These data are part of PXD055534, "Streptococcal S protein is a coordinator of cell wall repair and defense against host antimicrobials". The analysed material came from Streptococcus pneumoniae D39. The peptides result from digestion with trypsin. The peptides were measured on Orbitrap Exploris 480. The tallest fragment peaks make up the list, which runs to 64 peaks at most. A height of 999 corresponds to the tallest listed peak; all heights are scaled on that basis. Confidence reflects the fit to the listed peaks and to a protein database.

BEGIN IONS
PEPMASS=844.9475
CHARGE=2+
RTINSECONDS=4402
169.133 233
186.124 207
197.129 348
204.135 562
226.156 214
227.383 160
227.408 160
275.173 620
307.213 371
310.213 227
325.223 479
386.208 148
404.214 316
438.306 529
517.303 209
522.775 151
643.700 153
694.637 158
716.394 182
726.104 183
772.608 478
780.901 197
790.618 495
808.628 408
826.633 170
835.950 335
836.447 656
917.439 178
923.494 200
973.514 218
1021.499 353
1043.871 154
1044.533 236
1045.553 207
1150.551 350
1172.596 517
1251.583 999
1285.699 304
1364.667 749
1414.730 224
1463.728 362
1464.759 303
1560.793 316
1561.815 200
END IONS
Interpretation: KPVITESSMAQLEAGK [99%]
Chemical formula: C72H125N19O25S
Monoisotopic mass: 1687.8815 Da
Explained intensity: 76%
Cleavages seen: 12 of 15
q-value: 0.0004
Organism: Streptococcus pneumoniae
Neutral mass: 1687.880 Da
Fragment annotation:
internal-PV-28	169.13
y2-18	186.12
internal-PV	197.13
y2	204.14
b2	226.16
y3	275.17
b3-18	307.21
internal-PVI	310.21
b3	325.22
y4-18	386.21
y4	404.21
b4	438.31
y5	517.30
b10^2+	522.78
y7	716.39
y15^2+	780.90
parent-18^2+	835.95
parent-17^2+	836.45
y9-17	917.44
b9	973.51
y10	1021.50
b10	1044.53
y11	1150.55
b11	1172.60
y12	1251.58
b12	1285.70
y13	1364.67
b13	1414.73
y14	1463.73
y15	1560.79